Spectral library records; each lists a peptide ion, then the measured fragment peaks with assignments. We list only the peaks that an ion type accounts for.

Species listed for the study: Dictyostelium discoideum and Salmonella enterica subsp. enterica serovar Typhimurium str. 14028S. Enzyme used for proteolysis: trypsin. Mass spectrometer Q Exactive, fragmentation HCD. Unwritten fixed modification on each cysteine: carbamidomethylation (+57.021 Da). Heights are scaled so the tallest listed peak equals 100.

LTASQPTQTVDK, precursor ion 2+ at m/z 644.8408
'101.071': 12 <imm Q> | '129.102': 20 <y1-18> | '130.086': 9 <y1-17> | '147.112': 10 <y1> | '159.077': 4 <internal AS> | '173.091': 4 <internal TA> |
'187.144': 26 <a2> | '197.128': 34 <b2-18> | '201.122': 9 <internal TV> | '215.139': 24 <b2> | '216.097': 12 <internal SQ> | '262.139': 5 <y2> |
'268.165': 25 <b3-18> | '287.133': 5 <internal ASQ> | '355.194': 5 <b4-18> | '373.205': 10 <b4> | '394.710': 8 <y7(2+)> | '462.252': 10 <y4> |
'483.252': 9 <b5-18> | '770.397': 4 <y7-18> | '788.412': 100 <y7> | '899.437': 12 <y8-17> | '1003.500': 20 <y9> | '1074.544': 24 <y10>
Reliability: 99%

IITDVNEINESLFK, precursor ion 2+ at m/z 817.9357
'120.081': 50 <imm F> | '129.102': 44 <y1-18> | '130.087': 29 <y1-17> | '147.112': 37 <y1> | '199.180': 100 <a2> | '227.175': 48 <b2> |
'294.181': 8 <y2> | '316.151': 8 <internal TDV> | '343.161': 9 <internal VNE> | '357.178': 11 <internal NEI> | '429.235': 6 <internal ITDV> | '443.253': 8 <b4> |
'494.298': 18 <y4> | '737.378': 22 <y6> | '850.460': 18 <y7> | '979.508': 26 <y8> | '1076.531': 10 <y9-17> | '1093.541': 48 <y9> |
'1192.619': 7 <y10> | '1307.637': 9 <y11> | '1408.685': 27 <y12>
Reliability: 99%